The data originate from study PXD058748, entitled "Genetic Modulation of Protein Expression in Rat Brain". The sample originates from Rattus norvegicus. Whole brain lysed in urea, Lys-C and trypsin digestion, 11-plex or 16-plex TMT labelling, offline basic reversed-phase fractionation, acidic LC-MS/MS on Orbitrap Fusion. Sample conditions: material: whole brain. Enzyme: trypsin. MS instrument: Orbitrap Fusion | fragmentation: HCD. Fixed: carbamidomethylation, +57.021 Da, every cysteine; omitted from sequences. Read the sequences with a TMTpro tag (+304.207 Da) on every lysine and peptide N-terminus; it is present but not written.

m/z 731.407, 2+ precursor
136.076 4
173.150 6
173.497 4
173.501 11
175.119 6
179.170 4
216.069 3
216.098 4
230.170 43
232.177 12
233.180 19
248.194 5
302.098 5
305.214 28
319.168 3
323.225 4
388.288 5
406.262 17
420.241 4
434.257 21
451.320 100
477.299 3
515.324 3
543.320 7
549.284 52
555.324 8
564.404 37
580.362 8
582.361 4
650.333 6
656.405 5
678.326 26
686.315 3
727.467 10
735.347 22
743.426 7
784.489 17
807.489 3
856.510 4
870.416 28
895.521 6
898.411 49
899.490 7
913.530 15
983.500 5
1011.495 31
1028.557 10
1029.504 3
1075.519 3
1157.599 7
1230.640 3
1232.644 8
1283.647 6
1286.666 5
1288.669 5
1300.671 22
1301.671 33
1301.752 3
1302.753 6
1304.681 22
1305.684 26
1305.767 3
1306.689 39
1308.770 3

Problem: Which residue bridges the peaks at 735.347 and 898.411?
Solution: Here the gap is 163.064, a match for tyrosine (Y) with its residue mass of 163.063.

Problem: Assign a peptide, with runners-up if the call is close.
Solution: EDEGYIK
Match confidence: very high
Other candidates: -

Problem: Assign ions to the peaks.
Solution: 136.076 imm(Y); 302.098 int. DEG; 305.214 intact tag; 406.262 a(1)+; 434.257 b(1)+; 451.320 y(1)+; 549.284 b(2)+; 564.404 y(2)+; 650.333 a(3)+; 678.326 b(3)+; 727.467 y(3)+; 735.347 b(4)+; 784.489 y(4)+; 870.416 a(5)+; 895.521 y(5)-H2O+; 898.411 b(5)+; 913.530 y(5)+; 983.500 a(6)+; 1011.495 b(6)+; 1028.557 y(6)+

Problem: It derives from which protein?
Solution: Potassium voltage-gated channel subfamily A member 2 (Kcna2, P63142), residues 128 to 134.